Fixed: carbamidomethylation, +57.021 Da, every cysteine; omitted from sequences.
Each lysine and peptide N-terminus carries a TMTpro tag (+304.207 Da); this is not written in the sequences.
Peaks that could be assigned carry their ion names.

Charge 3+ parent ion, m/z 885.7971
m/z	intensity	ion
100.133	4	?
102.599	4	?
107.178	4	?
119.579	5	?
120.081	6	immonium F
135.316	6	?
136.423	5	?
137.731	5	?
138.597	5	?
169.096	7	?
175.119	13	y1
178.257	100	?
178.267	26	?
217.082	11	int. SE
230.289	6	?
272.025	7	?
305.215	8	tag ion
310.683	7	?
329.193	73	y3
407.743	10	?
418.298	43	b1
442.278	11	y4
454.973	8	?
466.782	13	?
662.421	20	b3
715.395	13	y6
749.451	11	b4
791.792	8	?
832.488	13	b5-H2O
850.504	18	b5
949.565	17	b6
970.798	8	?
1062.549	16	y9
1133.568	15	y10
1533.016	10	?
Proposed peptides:
1. LPFSTVSEEDLAAFECIIPGR - firm
PTMs: only the fixed ones | Formula: C113[13C]7H188N26[15N]2O37S | Precursor error: +4.1 ppm | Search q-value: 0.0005 | Precursor neutral mass: 2654.369 Da

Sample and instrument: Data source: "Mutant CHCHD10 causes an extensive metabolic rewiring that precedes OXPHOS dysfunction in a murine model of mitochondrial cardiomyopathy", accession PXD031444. This one is from Mus musculus. Sample details: material: heart. The digestion used trypsin. Mass spectrometer: Orbitrap Fusion Lumos. Fragmentation method: HCD.